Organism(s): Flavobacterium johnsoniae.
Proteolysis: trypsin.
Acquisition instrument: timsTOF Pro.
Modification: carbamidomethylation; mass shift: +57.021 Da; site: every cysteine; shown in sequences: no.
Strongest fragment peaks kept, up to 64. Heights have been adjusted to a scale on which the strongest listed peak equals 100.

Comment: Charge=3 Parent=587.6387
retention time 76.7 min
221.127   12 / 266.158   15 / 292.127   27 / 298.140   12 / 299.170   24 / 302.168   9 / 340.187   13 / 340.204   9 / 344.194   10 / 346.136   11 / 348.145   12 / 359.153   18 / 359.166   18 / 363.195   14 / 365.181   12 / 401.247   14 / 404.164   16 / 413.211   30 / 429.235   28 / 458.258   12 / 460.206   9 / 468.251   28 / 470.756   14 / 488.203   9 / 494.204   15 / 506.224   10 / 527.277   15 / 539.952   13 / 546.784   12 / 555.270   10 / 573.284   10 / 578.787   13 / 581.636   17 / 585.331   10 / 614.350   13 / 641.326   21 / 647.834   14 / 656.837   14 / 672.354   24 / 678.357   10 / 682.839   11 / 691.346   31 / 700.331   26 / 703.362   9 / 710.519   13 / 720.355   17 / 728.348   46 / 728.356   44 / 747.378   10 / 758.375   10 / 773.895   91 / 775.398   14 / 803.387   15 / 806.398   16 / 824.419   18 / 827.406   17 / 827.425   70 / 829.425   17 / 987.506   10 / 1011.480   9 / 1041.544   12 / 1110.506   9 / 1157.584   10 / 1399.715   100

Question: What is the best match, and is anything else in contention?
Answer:
  LTFSGVDTLVSDLEHK (0.99)

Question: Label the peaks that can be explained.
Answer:
1399.715 y13
773.895 y14²⁺
827.425 y7
728.356 y6
691.346 y13-H2O²⁺
413.211 y3
429.235 internal VDTL
292.127 internal FSG
641.326 y5
359.153 internal SGVD
824.419 y15²⁺
581.636 p-H2O³⁺
720.355 b7
803.387 b8-H2O
647.834 y12-H2O²⁺
656.837 y12²⁺
470.756 y8²⁺
578.787 y10²⁺
1041.544 y9
344.194 b3-H2O

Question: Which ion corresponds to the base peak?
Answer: At m/z 1399.715: y13, corresponding to the last 13 residues (SGVDTLVSDLEHK), charge 1+.

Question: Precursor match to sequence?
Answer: We calculate m/z 587.6404, so the error is -2.8 ppm.

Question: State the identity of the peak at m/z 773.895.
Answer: For m/z 773.895, the assignment is y14²⁺: the last 14 residues (FSGVDTLVSDLEHK), charge 2+.